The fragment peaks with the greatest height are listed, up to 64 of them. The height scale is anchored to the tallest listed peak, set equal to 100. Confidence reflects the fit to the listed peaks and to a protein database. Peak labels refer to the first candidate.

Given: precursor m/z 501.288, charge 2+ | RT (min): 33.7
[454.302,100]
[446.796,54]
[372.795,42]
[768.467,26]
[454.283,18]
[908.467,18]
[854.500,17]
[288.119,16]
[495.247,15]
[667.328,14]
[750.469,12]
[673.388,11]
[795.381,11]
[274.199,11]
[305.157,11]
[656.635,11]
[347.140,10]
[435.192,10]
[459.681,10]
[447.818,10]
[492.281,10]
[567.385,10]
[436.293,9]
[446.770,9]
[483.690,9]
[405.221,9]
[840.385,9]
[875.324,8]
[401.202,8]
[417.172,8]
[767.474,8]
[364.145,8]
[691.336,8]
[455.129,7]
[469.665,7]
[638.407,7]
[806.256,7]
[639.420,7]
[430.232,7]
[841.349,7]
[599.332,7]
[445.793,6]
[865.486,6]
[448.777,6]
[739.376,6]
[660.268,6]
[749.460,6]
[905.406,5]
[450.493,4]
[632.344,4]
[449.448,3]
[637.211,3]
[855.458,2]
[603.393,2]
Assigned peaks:
y4 454.30
y5 +I 567.39
y7 +EA 767.47
y8 +S 854.50
b3 +FSE 364.15
b4 +A 435.19
b8 855.46
y4-18 436.29
y7-18 749.46
b4-18 417.17
precursor-18(2+) 492.28
internal-SEA 288.12
internal-SEAI 401.20
Peptide: FSEAIPPLK (99%)
Chemical formula: C48H76N10O13
Intensity explained: 32%
Source protein: SAM-dependent methyltransferase (CCNA_02530, A0A0H3CA07)
Protein's organism: Caulobacter vibrioides
Residues the ladder does not order: P6-L8

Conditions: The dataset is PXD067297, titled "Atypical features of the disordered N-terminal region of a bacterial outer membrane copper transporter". Biological source: Caulobacter vibrioides NA1000. Experimental condition: strain: NA1000; medium: PYE. Peptides were produced with trypsin as the protease. The instrument used was timsTOF Pro.